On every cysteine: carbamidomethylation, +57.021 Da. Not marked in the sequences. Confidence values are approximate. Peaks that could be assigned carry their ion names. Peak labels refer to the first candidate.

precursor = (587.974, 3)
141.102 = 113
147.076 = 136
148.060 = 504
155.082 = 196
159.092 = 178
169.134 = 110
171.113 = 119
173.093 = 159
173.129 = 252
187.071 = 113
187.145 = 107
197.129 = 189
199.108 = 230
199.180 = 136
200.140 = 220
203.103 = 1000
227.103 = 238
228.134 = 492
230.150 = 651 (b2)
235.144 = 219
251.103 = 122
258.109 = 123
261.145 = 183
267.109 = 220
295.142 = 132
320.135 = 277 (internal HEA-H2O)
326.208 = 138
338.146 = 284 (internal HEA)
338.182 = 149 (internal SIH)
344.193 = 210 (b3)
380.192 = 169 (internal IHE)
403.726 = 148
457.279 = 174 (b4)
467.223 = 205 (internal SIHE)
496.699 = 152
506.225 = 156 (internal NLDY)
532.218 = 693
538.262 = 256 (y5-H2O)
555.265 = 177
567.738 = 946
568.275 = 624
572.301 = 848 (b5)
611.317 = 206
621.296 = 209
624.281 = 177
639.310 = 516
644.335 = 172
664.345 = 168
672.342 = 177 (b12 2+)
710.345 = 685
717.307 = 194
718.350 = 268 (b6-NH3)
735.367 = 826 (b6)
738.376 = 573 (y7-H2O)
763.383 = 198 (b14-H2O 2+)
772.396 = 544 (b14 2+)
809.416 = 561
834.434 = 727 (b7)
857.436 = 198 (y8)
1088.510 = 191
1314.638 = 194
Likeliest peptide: TKNLDYVATSIHEAVT
ID confidence: firm
PTMs: none
Matched intensity: 37%
Protein: Aspartate aminotransferase, cytoplasmic (Got1, P05201)

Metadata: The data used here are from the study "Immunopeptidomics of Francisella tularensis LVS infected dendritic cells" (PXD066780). Protease: none. Instrument = Q Exactive.